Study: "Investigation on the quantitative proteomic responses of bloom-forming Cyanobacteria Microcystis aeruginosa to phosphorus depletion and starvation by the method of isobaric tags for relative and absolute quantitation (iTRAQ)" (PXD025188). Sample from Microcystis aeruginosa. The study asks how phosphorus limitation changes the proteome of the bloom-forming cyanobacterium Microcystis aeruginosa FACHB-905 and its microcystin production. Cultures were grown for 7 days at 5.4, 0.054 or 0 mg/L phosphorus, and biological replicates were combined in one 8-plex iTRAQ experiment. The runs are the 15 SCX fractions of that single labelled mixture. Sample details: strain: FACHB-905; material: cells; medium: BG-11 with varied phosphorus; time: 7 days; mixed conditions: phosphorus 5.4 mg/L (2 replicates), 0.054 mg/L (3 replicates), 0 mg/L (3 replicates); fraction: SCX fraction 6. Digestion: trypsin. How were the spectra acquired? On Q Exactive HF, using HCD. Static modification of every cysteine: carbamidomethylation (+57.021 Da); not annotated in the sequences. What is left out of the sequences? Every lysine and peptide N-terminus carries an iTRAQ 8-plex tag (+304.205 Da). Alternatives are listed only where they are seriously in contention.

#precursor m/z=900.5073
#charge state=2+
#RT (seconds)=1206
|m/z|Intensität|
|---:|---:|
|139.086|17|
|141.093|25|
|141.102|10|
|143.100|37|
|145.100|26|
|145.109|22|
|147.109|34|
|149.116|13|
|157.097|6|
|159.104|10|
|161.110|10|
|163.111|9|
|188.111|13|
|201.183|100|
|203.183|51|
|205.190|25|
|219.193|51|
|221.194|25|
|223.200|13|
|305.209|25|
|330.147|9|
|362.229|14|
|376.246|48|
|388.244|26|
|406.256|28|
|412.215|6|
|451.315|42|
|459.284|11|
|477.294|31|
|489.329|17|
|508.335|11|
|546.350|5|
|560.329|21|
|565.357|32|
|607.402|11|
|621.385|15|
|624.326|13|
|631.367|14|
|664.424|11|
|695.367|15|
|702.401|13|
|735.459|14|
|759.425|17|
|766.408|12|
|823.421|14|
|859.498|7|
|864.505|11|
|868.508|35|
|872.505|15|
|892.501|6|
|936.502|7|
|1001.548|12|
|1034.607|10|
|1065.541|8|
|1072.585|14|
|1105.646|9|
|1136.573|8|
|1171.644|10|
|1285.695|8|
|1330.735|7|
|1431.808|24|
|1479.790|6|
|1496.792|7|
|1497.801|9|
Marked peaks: 451.315 [y(1)], 565.357 [y(2)], 664.424 [y(3)], 735.459 [y(4)], 864.505 [y(5)], 1034.607 [y(7)], 1105.646 [y(8)], 406.256 [b(1)], 477.294 [b(2)], 624.326 [b(3)], 695.367 [b(4)], 766.408 [b(5)], 823.421 [b(6)], 936.502 [b(7)], 1065.541 [b(8)], 1136.573 [b(9)], 459.284 [b(2)-H2O], 560.329 [b(3)-CH4SO], 631.367 [b(4)-CH4SO], 702.401 [b(5)-CH4SO], 759.425 [b(6)-CH4SO], 872.505 [b(7)-CH4SO], 1001.548 [b(8)-CH4SO], 1072.585 [b(9)-CH4SO], 1285.695 [b(11)-CH4SO], 868.508 [parent-CH4SO²⁺], 305.209 [tag ion]
Match: TAM[+15.9949]AAGIEAVNK
Confidence: 99%
Modified residues: oxidation on M3
Chemical formula: C63[13C]14H134N20[15N]2O24S
Monoisotopic mass: 1799.0072 Da
Precursor mass error: -4.0 ppm
Intensity explained: 38%
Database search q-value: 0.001